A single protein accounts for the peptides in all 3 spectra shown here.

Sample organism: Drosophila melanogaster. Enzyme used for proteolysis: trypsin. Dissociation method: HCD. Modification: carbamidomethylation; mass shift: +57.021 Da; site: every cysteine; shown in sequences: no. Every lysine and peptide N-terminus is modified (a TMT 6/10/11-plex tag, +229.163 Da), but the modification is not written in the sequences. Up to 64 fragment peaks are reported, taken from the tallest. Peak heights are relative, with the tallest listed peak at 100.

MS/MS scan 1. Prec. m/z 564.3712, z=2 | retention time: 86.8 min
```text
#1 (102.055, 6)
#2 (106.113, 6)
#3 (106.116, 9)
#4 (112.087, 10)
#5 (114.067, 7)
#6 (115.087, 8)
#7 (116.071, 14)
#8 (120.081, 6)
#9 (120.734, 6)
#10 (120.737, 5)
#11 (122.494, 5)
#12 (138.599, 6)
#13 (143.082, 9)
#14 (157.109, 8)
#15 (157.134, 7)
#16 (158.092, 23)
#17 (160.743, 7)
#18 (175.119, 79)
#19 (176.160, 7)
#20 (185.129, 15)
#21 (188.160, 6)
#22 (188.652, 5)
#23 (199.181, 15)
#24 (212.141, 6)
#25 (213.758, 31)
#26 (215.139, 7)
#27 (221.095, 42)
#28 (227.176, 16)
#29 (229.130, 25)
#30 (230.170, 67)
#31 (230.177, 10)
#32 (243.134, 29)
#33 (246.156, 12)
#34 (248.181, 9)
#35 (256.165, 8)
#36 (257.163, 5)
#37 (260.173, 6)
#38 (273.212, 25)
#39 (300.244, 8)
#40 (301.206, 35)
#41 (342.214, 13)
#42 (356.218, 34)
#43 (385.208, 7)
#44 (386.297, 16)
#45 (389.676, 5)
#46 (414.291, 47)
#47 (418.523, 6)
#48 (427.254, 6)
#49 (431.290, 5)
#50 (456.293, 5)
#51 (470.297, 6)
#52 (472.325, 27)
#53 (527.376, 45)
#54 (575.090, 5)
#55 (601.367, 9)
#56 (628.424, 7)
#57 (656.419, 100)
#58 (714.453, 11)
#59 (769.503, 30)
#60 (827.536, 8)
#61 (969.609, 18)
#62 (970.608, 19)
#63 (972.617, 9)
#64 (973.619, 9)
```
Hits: {"AIIEILAR": "99%"}
Explained peaks:
* 102.055 = imm(E)
* 112.087 = imm(R-NH3)
* 157.109 = y1-H2O
* 157.134 = LA-CO internal
* 158.092 = y1-NH3
* 175.119 = y1
* 185.129 = LA internal
* 199.181 = II-CO internal
* 215.139 = IE-CO internal
* 227.176 = II internal
* 229.130 = y2-NH3
* 230.170 = cleaved tag
* 243.134 = IE internal
* 246.156 = y2
* 273.212 = a1
* 301.206 = b1
* 342.214 = y3-NH3
* 356.218 = IIE internal
* 386.297 = a2
* 414.291 = b2
* 427.254 = EILA internal
* 472.325 = y4
* 527.376 = b3
* 601.367 = y5
* 628.424 = a4
* 656.419 = b4
* 714.453 = y6
* 769.503 = b5
* 827.536 = y7

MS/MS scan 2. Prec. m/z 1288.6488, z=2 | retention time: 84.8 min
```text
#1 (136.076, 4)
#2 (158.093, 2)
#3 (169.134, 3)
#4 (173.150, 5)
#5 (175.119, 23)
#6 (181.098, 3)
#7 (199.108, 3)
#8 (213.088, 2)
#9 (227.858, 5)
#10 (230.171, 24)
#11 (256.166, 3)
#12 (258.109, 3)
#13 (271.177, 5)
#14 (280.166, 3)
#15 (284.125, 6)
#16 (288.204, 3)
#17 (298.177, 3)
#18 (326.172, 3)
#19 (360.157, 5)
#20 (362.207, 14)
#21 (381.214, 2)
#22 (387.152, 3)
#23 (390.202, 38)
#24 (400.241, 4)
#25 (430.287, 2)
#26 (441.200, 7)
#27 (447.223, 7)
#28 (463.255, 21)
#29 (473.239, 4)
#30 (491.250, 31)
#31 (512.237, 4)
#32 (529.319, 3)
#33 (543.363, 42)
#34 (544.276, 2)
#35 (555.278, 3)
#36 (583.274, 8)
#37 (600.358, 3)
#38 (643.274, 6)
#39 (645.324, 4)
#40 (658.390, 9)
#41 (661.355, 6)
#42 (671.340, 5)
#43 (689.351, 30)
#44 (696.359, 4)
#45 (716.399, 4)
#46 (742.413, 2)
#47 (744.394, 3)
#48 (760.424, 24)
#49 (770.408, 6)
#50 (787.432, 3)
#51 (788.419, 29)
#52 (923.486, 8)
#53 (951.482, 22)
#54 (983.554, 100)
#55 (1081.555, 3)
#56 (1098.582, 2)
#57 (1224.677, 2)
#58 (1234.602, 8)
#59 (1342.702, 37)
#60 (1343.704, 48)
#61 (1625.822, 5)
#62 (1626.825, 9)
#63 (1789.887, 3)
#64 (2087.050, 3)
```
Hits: {"CTPTVYPADPFDPVEDAAILR": "99%"}
Explained peaks:
* 136.076 = imm(Y)
* 158.093 = y1-NH3
* 175.119 = y1
* 181.098 = TP-H2O internal
* 199.108 = TP internal
* 213.088 = DP internal
* 230.171 = cleaved tag
* 256.166 = AAI internal
* 258.109 = DAA internal
* 271.177 = y2-NH3
* 280.166 = PTV-H2O internal
* 284.125 = PAD internal
* 288.204 = y2
* 298.177 = PTV internal
* 326.172 = PVE internal
* 360.157 = DPF internal
* 362.207 = a1
* 387.152 = EDAA internal
* 390.202 = b1
* 441.200 = DPVE internal
* 463.255 = a2
* 473.239 = b2-H2O
* 491.250 = b2
* 512.237 = PVEDA internal
* 543.363 = y5
* 583.274 = PVEDAA internal
* 643.274 = PADPFD internal
* 658.390 = y6
* 661.355 = a4
* 671.340 = b4-H2O
* 689.351 = b4
* 760.424 = a5
* 770.408 = b5-H2O
* 787.432 = y7
* 788.419 = b5
* 923.486 = a6
* 951.482 = b6
* 983.554 = y9
* 1081.555 = y10-NH3
* 1098.582 = y10
* 1234.602 = b9
* 1342.702 = y12
* 1343.704 = y12+i
* 1625.822 = y15
* 1626.825 = y15+i
* 1789.887 = b14

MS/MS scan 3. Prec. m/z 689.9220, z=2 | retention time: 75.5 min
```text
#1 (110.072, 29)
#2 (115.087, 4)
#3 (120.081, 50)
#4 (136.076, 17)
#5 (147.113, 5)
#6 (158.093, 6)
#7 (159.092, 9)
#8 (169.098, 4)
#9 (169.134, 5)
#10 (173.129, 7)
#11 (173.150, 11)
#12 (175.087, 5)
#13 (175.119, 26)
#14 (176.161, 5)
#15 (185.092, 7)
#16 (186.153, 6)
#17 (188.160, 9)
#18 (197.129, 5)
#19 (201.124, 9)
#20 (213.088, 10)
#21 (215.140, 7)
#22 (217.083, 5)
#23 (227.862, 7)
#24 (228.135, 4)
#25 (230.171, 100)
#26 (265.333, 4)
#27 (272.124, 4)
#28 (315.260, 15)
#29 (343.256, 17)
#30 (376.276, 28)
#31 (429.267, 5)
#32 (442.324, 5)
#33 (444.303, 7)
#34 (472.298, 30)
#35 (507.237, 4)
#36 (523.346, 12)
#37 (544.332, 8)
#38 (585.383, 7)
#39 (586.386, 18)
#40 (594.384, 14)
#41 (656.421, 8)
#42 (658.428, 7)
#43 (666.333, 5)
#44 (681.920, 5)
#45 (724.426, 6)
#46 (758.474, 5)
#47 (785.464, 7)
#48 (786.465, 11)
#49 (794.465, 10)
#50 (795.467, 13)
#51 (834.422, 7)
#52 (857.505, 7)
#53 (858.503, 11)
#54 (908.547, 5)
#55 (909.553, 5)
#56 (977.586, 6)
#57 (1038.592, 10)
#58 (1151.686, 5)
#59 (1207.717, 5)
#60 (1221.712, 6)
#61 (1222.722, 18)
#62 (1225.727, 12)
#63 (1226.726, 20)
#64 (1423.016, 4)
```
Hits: {"LEIAEAFK": "99%"}
Explained peaks:
* 120.081 = imm(F)
* 230.171 = cleaved tag
* 272.124 = AEA internal
* 315.260 = a1
* 343.256 = b1
* 376.276 = y1
* 444.303 = a2
* 472.298 = b2
* 523.346 = y2
* 585.383 = b3
* 594.384 = y3
* 656.421 = b4
* 785.464 = b5
* 794.465 = y5

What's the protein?
Annexin B9 (AnxB9, P22464).

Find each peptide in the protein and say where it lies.
CTPTVYPADPFDPVEDAAILR (11-31), AIIEILAR (43-50), LEIAEAFK (57-64).

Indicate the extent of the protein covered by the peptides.
37 out of 324 residues (11%).